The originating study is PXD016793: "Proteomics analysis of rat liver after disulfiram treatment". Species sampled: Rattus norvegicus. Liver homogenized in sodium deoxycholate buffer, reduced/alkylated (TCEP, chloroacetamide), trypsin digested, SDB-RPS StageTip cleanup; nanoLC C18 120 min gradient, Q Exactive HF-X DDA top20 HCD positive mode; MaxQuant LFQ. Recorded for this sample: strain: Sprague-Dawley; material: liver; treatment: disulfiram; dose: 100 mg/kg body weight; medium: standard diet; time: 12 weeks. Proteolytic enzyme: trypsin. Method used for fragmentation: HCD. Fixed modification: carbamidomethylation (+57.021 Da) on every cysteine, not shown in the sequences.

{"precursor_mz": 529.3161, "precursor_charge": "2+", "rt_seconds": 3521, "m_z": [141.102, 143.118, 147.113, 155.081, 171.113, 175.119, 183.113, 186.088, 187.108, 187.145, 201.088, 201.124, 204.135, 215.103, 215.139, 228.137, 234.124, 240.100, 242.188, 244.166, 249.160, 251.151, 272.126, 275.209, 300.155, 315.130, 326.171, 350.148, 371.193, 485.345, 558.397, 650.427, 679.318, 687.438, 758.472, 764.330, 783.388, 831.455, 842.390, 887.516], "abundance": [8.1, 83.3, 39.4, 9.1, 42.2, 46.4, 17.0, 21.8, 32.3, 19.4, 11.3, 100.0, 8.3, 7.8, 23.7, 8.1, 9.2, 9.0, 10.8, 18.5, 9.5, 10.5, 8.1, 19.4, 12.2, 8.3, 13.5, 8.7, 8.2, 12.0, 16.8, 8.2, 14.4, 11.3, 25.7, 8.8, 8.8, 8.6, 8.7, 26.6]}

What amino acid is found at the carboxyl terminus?
K = lysine.

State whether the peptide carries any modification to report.
None to report.

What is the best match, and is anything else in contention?
GLEAEAVLKK (high)

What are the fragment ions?
143.118 → a2
147.113 → y1
171.113 → b2
272.126 → int. AEA
275.209 → y2
300.155 → b3
371.193 → b4
558.397 → y5
687.438 → y6
758.472 → y7
887.516 → y8

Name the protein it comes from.
Guanylate-binding protein 2 (Gbp2, Q63663), residues 452 to 461.

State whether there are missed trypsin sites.
Missed sites: 1, after K9.

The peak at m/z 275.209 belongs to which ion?
You are looking at y2 at m/z 275.209, which corresponds to the last 2 residues (KK), charge 1+.

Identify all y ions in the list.
y1, y2, y5, y6, y7 and y8.